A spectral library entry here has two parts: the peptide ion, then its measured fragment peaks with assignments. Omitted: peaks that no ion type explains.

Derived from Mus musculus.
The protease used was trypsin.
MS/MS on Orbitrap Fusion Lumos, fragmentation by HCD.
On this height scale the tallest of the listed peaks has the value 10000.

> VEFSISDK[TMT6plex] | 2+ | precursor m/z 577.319
mz 120.081 abund 4856 (immonium F)
mz 201.123 abund 8065 (a2)
mz 207.113 abund 1208 (int(FS-CO))
mz 217.097 abund 714 (int(FS-H2O))
mz 229.118 abund 9875 (b2)
mz 230.170 abund 3608 (cleaved tag)
mz 235.108 abund 1906 (int(FS))
mz 249.123 abund 875 (int(EF-CO))
mz 259.108 abund 660 (int(EF-H2O))
mz 277.118 abund 395 (int(EF))
mz 346.140 abund 1418 (int(EFS-H2O))
mz 364.151 abund 404 (int(EFS))
mz 376.187 abund 911 (b3)
mz 376.276 abund 10000 (y1)
mz 445.209 abund 1217 (b4-H2O)
mz 463.219 abund 385 (b4)
mz 491.303 abund 4542 (y2)
mz 560.325 abund 704 (y3-H2O)
mz 691.419 abund 6537 (y4)
mz 760.440 abund 743 (y5-H2O)
mz 778.451 abund 8155 (y5)
mz 907.509 abund 506 (y6-H2O)
mz 925.519 abund 4236 (y6)
mz 1036.551 abund 358 (y7-H2O)
Confidence in the match: 98%

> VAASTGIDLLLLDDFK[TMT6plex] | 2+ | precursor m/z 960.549
mz 120.081 abund 2145 (immonium F)
mz 143.118 abund 1451 (a2)
mz 171.113 abund 2959 (b2)
mz 201.123 abund 933 (int(ID-CO))
mz 227.176 abund 756 (int(LL))
mz 229.118 abund 941 (int(ID))
mz 230.170 abund 6958 (cleaved tag)
mz 242.150 abund 1022 (b3)
mz 286.140 abund 1163 (int(GID))
mz 342.202 abund 1094 (int(IDL))
mz 376.276 abund 7383 (y1)
mz 387.188 abund 828 (int(TGID))
mz 455.285 abund 825 (int(IDLL))
mz 523.345 abund 10000 (y2)
mz 638.371 abund 6245 (y3)
mz 753.399 abund 6362 (y4)
mz 866.483 abund 6162 (y5)
mz 979.567 abund 8115 (y6)
mz 1092.650 abund 4199 (y7)
mz 1205.734 abund 2416 (y8)
mz 1320.761 abund 4565 (y9)
mz 1490.875 abund 1187 (y11)
Confidence in the match: 99%

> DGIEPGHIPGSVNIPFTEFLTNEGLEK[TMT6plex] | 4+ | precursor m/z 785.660
mz 120.081 abund 1165 (immonium F)
mz 217.134 abund 2069 (int(PF-CO))
mz 230.170 abund 1774 (cleaved tag)
mz 245.128 abund 1814 (int(PF))
mz 286.140 abund 1746 (b3)
mz 292.141 abund 1754 (int(PGH))
mz 328.166 abund 1768 (int(PFT-H2O))
mz 346.176 abund 1455 (int(PFT))
mz 376.276 abund 5635 (y1)
mz 378.166 abund 995 (int(FTE))
mz 405.225 abund 2349 (int(PGHI))
mz 455.226 abund 1410 (int(PGSVN))
mz 475.219 abund 2133 (int(PFTE))
mz 487.308 abund 1344 (y2-H2O)
mz 505.319 abund 10000 (y2)
mz 568.309 abund 1564 (int(PGSVNI))
mz 618.402 abund 2285 (y3)
mz 622.287 abund 1776 (int(PFTEF))
mz 675.424 abund 8252 (y4)
mz 678.321 abund 972 (a7)
mz 706.316 abund 3132 (b7)
mz 735.371 abund 885 (int(PFTEFL))
mz 791.405 abund 1364 (a8)
mz 804.466 abund 2395 (y5)
mz 819.400 abund 6152 (b8)
mz 918.509 abund 2603 (y6)
mz 1019.556 abund 3621 (y7)
mz 1042.495 abund 1082 (b11-H2O)
mz 1060.504 abund 948 (b11)
mz 1132.641 abund 1490 (y8)
mz 1159.575 abund 1133 (b12)
mz 1273.616 abund 3071 (b13)
mz 1279.707 abund 861 (y9)
mz 1386.700 abund 1654 (b14)
Confidence in the match: 99%

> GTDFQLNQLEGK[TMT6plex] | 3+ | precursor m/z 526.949
mz 120.081 abund 1321 (immonium F)
mz 141.066 abund 1288 (b2-H2O)
mz 159.076 abund 517 (b2)
mz 228.134 abund 485 (int(LN))
mz 230.170 abund 1270 (cleaved tag)
mz 235.108 abund 1295 (int(DF-CO))
mz 243.109 abund 804 (int(NQ))
mz 256.093 abund 1373 (b3-H2O)
mz 263.103 abund 542 (int(DF))
mz 274.103 abund 858 (b3)
mz 276.134 abund 1006 (int(FQ))
mz 356.193 abund 853 (int(QLN))
mz 376.276 abund 1787 (y1)
mz 391.161 abund 779 (int(DFQ))
mz 393.177 abund 511 (a4)
mz 421.172 abund 392 (b4)
mz 433.297 abund 9878 (y2)
mz 531.220 abund 518 (b5-H2O)
mz 544.329 abund 2236 (y3-H2O)
mz 549.231 abund 458 (b5)
mz 562.340 abund 10000 (y3)
mz 662.314 abund 359 (b6)
mz 675.424 abund 2578 (y4)
mz 786.456 abund 538 (y5-NH3)
mz 803.482 abund 448 (y5)
mz 917.524 abund 396 (y6)
Confidence in the match: 99%

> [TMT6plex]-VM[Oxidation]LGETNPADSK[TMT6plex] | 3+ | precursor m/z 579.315
mz 141.102 abund 1833 (int(PA-CO))
mz 169.097 abund 981 (int(PA))
mz 187.071 abund 765 (int(GE))
mz 230.170 abund 3366 (cleaved tag)
mz 284.124 abund 1353 (int(PAD))
mz 301.244 abund 1491 (a1)
mz 329.239 abund 2598 (b1)
mz 373.716 abund 2749 (y5²⁺)
mz 376.276 abund 3093 (y1)
mz 412.276 abund 1254 (b2-CH4SO)
mz 463.308 abund 10000 (y2)
mz 476.274 abund 5669 (b2)
mz 525.360 abund 1256 (b3-CH4SO)
mz 560.324 abund 1076 (y3-H2O)
mz 561.363 abund 1324 (a3)
mz 582.381 abund 1768 (b4-CH4SO)
mz 589.358 abund 4151 (b3)
mz 631.361 abund 969 (y4-H2O)
mz 646.379 abund 3909 (b4)
mz 649.372 abund 7710 (y4)
mz 711.424 abund 3215 (b5-CH4SO)
mz 728.413 abund 729 (y5-H2O)
mz 746.424 abund 7773 (y5)
mz 775.422 abund 5142 (b5)
mz 812.471 abund 1416 (b6-CH4SO)
mz 858.459 abund 1927 (b6-H2O)
mz 876.469 abund 1970 (b6)
mz 926.514 abund 4678 (b7-CH4SO)
mz 962.516 abund 684 (a7)
mz 973.487 abund 821 (b7-NH3)
mz 990.512 abund 5274 (b7)
Confidence in the match: 99%